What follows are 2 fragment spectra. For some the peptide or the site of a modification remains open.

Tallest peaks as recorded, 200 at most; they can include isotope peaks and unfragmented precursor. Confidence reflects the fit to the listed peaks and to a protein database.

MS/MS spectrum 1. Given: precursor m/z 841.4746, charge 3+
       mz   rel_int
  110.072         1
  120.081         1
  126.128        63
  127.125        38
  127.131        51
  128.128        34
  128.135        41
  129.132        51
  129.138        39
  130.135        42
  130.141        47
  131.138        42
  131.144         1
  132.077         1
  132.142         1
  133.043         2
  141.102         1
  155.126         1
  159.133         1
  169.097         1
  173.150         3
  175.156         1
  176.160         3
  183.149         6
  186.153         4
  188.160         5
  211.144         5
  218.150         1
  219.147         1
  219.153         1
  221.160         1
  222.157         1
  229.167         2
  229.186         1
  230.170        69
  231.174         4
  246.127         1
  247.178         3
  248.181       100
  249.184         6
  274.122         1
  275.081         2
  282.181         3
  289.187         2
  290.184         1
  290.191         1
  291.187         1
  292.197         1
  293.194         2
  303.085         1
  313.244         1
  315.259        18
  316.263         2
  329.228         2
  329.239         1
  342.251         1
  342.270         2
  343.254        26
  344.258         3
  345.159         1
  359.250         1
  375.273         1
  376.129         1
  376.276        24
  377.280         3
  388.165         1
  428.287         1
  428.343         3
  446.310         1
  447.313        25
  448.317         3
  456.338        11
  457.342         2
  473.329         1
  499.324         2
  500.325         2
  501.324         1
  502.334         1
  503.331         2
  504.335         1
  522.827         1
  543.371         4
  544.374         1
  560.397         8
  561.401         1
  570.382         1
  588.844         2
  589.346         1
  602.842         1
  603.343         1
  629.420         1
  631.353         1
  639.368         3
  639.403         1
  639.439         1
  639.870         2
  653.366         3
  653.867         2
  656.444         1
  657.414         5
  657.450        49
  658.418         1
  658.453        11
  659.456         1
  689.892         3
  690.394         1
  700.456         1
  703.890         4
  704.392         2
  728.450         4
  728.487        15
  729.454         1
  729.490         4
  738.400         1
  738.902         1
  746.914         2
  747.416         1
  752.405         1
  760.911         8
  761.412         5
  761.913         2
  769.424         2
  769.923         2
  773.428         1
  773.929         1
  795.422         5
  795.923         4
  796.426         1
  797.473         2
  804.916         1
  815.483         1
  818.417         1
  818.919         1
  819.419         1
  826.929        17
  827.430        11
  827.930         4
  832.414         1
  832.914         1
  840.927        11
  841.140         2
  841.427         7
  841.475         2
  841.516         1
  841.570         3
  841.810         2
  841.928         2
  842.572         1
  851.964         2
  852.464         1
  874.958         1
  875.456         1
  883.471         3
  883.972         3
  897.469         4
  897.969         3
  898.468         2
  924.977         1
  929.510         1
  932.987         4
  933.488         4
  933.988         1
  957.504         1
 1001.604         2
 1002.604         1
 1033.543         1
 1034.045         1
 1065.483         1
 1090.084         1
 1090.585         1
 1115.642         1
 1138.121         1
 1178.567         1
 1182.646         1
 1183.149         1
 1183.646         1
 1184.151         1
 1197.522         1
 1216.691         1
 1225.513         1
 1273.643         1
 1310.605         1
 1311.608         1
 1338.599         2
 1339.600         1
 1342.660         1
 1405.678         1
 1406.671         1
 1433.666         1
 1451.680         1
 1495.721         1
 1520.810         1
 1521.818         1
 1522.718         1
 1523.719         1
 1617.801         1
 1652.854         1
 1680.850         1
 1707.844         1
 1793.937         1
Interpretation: [TMT6plex]-QLIVSNASC[Carbamidomethyl]TTNC[Carbamidomethyl]LAPLAK[TMT6plex] with an M+3 precursor
Chance of being right: 0.80
Not ruled out: another sequence or form, 0.20
Ion assignments:
reporter: 126.128
reporter: 127.125
reporter: 127.131
reporter: 128.128
reporter: 128.135
reporter: 129.132
reporter: 129.138
reporter: 130.135
reporter: 130.141
reporter: 131.138
reporter: 131.144
reporter 13C: 132.142
imm. C(cam): 133.043
whole tag: 230.170
whole tag 13C: 231.174
internal LAP: 282.181
y4++: 329.228
internal C[Carbamidomethyl]LA: 345.159
y1-NH3+: 359.250
internal TNC[Carbamidomethyl]: 376.129
y1+: 376.276
y1+ 13C: 377.280
internal NC[Carbamidomethyl]L: 388.165
y2+: 447.313
y2+ 13C: 448.317
y3-NH3+: 543.371
y3-NH3+ 13C: 544.374
y3+: 560.397
y3+ 13C: 561.401
y4-H2O+: 639.439
y4+: 657.450
y4+ 13C: 658.453
y4+ 13C2: 659.456
y5+: 728.487
y5+ 13C: 729.490
y13++: 818.417
y13++ 13C: 818.919
y13++ 13C2: 819.419
y7+: 1001.604
y7+ 13C: 1002.604
y8+: 1115.642
y9+: 1216.691

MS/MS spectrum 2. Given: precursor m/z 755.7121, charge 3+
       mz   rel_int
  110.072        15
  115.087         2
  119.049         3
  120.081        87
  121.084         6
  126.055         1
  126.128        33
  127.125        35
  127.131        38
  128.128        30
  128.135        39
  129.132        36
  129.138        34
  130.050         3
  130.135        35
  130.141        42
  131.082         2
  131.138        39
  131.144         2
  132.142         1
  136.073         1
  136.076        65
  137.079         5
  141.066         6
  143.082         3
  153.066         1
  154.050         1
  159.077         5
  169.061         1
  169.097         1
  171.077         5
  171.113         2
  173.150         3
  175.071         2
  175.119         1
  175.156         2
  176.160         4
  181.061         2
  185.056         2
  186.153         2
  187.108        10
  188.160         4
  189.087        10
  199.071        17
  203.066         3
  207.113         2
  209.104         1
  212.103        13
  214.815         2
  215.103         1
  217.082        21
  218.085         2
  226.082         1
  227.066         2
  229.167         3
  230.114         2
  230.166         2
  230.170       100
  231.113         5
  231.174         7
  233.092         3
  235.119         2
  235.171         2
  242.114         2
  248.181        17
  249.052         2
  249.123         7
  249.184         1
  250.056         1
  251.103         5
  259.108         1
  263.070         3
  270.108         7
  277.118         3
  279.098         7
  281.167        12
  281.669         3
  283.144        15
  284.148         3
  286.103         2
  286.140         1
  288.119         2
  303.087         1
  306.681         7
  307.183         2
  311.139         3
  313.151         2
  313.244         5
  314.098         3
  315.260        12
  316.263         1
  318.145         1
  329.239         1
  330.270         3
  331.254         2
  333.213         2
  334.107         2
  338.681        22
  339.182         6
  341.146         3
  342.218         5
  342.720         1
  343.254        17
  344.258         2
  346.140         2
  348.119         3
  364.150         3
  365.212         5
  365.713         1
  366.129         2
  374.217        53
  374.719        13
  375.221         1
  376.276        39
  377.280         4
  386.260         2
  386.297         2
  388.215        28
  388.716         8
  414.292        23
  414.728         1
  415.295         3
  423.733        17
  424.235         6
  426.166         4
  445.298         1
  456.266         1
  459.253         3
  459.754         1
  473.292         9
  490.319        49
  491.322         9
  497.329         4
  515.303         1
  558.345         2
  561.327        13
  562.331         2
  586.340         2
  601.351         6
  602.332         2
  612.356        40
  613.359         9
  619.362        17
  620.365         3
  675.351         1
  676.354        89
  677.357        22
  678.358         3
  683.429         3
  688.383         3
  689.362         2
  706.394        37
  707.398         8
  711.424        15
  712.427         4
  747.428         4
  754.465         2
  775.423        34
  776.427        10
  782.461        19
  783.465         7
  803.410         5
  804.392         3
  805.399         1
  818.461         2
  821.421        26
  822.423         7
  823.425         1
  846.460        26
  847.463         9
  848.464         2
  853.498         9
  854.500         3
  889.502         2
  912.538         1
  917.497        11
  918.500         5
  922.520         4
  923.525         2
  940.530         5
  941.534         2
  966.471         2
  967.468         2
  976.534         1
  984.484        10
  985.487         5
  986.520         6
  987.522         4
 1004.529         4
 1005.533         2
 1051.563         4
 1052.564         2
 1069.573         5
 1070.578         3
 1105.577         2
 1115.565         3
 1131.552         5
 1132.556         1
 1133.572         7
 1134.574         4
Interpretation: [TMT6plex]-IAM[Oxidation]DVAASEFYN[Deamidated]SENK[TMT6plex] with an M+1 precursor
Chance of being right: 0.90
Modified residues: a TMT 6/10/11-plex tag on the N-terminus, oxidation on M3, deamidation on N12 and a TMT 6/10/11-plex tag on K16
Explained intensity: 81%
Protein match: Enolase (ENO, Q27727)
Taxon: Plasmodium falciparum
Ion assignments:
internal AA-CO: 115.087
imm. F: 120.081
imm. F 13C: 121.084
reporter: 126.128
reporter: 127.125
reporter: 127.131
reporter: 128.128
reporter: 128.135
reporter: 129.132
reporter: 129.138
reporter: 130.135
reporter: 130.141
internal AS-CO: 131.082
reporter: 131.138
reporter: 131.144
reporter 13C: 132.142
imm. Y: 136.076
imm. Y 13C: 137.079
internal AS-H2O: 141.066
internal AA: 143.082
internal AS: 159.077
internal VA: 171.113
internal N[Deamidated]S-CO: 175.071
internal N[Deamidated]S-H2O: 185.056
internal DV-CO: 187.108
internal SE-CO: 189.087
internal SE-H2O: 199.071
internal N[Deamidated]S: 203.066
internal AAS-H2O: 212.103
internal DV: 215.103
internal SE: 217.082
internal SE 13C: 218.085
internal AAS: 230.114
whole tag: 230.170
whole tag 13C: 231.174
internal EF-CO: 249.123
internal YN[Deamidated]-CO: 251.103
internal EF-H2O: 259.108
internal M[Oxidation]D: 263.070
internal ASE-H2O: 270.108
internal EF: 277.118
internal YN[Deamidated]: 279.098
internal FY-CO: 283.144
internal FY-CO 13C: 284.148
internal DVA: 286.140
internal ASE: 288.119
internal FY: 311.139
a1+: 315.260
a1+ 13C: 316.263
internal AM[Oxidation]D: 334.107
b1+: 343.254
b1+ 13C: 344.258
internal SEF-H2O: 346.140
internal YN[Deamidated]S-H2O: 348.119
internal SEF: 364.150
internal YN[Deamidated]S: 366.129
y1+: 376.276
y1+ 13C: 377.280
a2+: 386.297
b2+: 414.292
b2+ 13C: 415.295
internal FYN[Deamidated]: 426.166
y2-NH3+: 473.292
y2+: 490.319
y2+ 13C: 491.322
b3-CH4SO+: 497.329
b3+: 561.327
b3+ 13C: 562.331
y3-H2O+: 601.351
y3-NH3+: 602.332
b4-CH4SO+: 612.356
b4-CH4SO+ 13C: 613.359
y3+: 619.362
y3+ 13C: 620.365
b4+: 676.354
b4+ 13C: 677.357
b4+ 13C2: 678.358
y4-H2O+: 688.383
y4-NH3+: 689.362
y4+: 706.394
y4+ 13C: 707.398
b5-CH4SO+: 711.424
b5-CH4SO+ 13C: 712.427
a5+: 747.428
b5+: 775.423
b5+ 13C: 776.427
b6-CH4SO+: 782.461
b6-CH4SO+ 13C: 783.465
y5-H2O+: 803.410
y5-NH3+: 804.392
y5-NH3+ 13C: 805.399
a6+: 818.461
y5+: 821.421
y5+ 13C: 822.423
y5+ 13C2: 823.425
b6+: 846.460
b6+ 13C: 847.463
b6+ 13C2: 848.464
b7-CH4SO+: 853.498
b7-CH4SO+ 13C: 854.500
a7+: 889.502
b7+: 917.497
b7+ 13C: 918.500
b8-CH4SO+: 940.530
b8-CH4SO+ 13C: 941.534
y6-H2O+: 966.471
y6-H2O+ 13C: 967.468
a8+: 976.534
y6+: 984.484
y6+ 13C: 985.487
b8-H2O+: 986.520
b8-H2O+ 13C: 987.522
b8+: 1004.529
b8+ 13C: 1005.533
b9-CH4SO+: 1069.573
b9-CH4SO+ 13C: 1070.578
a9+: 1105.577
b9-H2O+: 1115.565
y7+: 1131.552
p++: 1132.556
b9+: 1133.572
b9+ 13C: 1134.574

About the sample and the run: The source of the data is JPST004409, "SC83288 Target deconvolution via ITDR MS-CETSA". Taxonomy: Plasmodium falciparum. Target deconvolution of the antimalarial compound SC83288 in live Plasmodium falciparum using isothermal dose-response mass spectrometry cellular thermal shift assay (ITDR-MS-CETSA). Cells were treated with a 10-point drug concentration range plus DMSO, heated at one of four temperatures (37, 50, 55, 60 °C), and the dose series was multiplexed by TMT labelling and split into 20 high-pH fractions per temperature. Sample conditions: run type: fraction series; material: live cells; treatment: SC83288 dose series and vehicle (DMSO); thermal challenge temperature: 37 °C; TMT channels: 10-point SC83288 concentration range and DMSO; fraction: 8. The proteins were cleaved with trypsin. Spectra were recorded on Q Exactive using HCD fragmentation.